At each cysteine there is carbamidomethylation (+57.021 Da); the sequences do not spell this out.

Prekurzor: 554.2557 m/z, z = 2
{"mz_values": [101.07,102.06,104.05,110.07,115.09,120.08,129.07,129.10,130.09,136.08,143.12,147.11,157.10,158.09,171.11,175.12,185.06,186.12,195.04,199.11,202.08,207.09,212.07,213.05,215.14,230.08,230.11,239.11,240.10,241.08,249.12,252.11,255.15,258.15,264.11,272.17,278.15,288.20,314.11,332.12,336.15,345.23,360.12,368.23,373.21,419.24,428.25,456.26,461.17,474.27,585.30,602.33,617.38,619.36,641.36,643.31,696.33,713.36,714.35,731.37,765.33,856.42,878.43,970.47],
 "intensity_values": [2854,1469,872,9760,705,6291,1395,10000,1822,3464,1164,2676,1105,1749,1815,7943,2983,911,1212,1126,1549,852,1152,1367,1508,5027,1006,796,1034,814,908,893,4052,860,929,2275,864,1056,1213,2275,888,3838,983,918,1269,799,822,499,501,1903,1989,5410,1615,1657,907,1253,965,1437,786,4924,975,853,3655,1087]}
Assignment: DNFEQEGIR, probability 99%
Modifications: none
Calculated mass: 1106.4993 Da
Explained intensity: 42%
Bonds covered: 7 of 8
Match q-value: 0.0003
Protein match: Small ribosomal subunit protein mS42 (rsm26, Q7S2H6)
Position in protein: 51-59
Protein's organism: Neurospora crassa
Precursor neutral mass: 1106.497 Da
Order not fixed by the main ion series: D1-N2
Peak assignments: 101.07 -> immonium Q; 102.06 -> immonium E; 120.08 -> immonium F; 158.09 -> y1-NH3; 175.12 -> y1; 202.08 -> a2; 212.07 -> b2-H2O; 213.05 -> b2-NH3; 230.08 -> b2; 288.20 -> y2; 345.23 -> y3; 360.12 -> b3-NH3; 456.26 -> y4-H2O; 474.27 -> y4; 585.30 -> y5-NH3; 602.33 -> y5; 713.36 -> y6-H2O; 714.35 -> y6-NH3; 731.37 -> y6; 878.43 -> y7

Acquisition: Origin (species): Neurospora crassa. Recorded for this sample: strain: FGSC 2489; genotype: wild type; medium: Vogel's salts, pre-grown on 2% sucrose; treatment: cellobiose; dose: 0.5%; time: 2 minute. The protease here was trypsin. Spectra from Q Exactive.